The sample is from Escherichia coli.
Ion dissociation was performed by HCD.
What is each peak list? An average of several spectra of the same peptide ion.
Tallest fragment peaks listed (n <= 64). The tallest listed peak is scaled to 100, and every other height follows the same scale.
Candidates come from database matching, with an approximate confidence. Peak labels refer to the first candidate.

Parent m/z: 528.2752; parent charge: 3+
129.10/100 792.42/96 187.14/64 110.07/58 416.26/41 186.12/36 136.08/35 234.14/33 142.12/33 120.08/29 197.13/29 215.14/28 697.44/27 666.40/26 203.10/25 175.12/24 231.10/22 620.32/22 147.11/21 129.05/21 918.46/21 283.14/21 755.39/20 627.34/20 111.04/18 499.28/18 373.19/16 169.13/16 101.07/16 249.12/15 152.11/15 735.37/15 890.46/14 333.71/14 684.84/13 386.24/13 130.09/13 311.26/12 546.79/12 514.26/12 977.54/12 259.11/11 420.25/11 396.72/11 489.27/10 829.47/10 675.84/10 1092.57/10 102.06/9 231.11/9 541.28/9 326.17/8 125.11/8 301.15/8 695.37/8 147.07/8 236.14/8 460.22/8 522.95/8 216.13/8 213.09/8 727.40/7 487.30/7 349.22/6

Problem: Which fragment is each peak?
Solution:
y(1)	147.11
y(2)	234.14
y(4)	420.25
y(6)	695.37
y(7)	792.42
y(7)^2	396.72
y(9)	977.54
y(9)^2	489.27
y(10)	1092.57
y(10)^2	546.79
y(11)^2	620.32
y(12)^2	684.84
y(13)^2	735.37
b(2)	215.14
y(1)-H2O	129.10
y(1)-NH3	130.09
y(2)-H2O	216.13
y(12)-H2O^2	675.84
b(2)-H2O	197.13
b(3)-H2O	326.17
a(2)	187.14
internal DGK	301.15
internal PFQ	373.19
internal PFQS	460.22
Q immonium	101.07
E immonium	102.06
F immonium	120.08

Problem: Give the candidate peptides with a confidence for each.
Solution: LTEFDGKPFQSVSK (confidence 0.99)

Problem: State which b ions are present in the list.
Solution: b2.

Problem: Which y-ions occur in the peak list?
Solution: y1, y2, y4, y6, y7, y9, y10, y11, y12 and y13.